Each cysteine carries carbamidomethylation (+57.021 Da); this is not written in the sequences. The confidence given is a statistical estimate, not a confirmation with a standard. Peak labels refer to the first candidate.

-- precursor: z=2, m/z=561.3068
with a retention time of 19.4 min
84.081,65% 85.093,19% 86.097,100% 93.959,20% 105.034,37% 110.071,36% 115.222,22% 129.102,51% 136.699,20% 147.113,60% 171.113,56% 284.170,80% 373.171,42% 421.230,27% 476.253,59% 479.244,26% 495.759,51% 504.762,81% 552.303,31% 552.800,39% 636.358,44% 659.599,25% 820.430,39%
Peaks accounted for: 147.11 is y1 +K; 284.17 is y2 +H; 421.23 is y3 +H; 636.36 is y5 +SK; 476.25 is y8^2 +SDI; 504.76 is y9^2 +G; 171.11 is b2 +LG; 373.17 is b4 +SD; 129.10 is y1-H2O; 495.76 is y9-H2O^2; 820.43 is b8-H2O; 479.24 is b9-H2O^2; 552.30 is precursor-H2O^2; 84.08 is K-NH3 immonium; 86.10 is L/I immonium; 110.07 is H immonium; 552.80 is precursor-H2O^2 iso1
Proposed sequence: LGSDISKHHK
Match confidence: 99%
Could also be: none
Mods: none; Calculated mass: 1120.5989 Da; Error: +0.1 ppm; Share of listed intensity explained: 86%; Backbone bonds with an ion: 7 of 9; Species: Homo sapiens; Observed mass: 1120.599 Da; Order not shown by the fragments: S3-D4, S6-K7

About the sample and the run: Species in the dataset: Homo sapiens and Mus musculus. Protease used: trypsin. The data come from Q Exactive.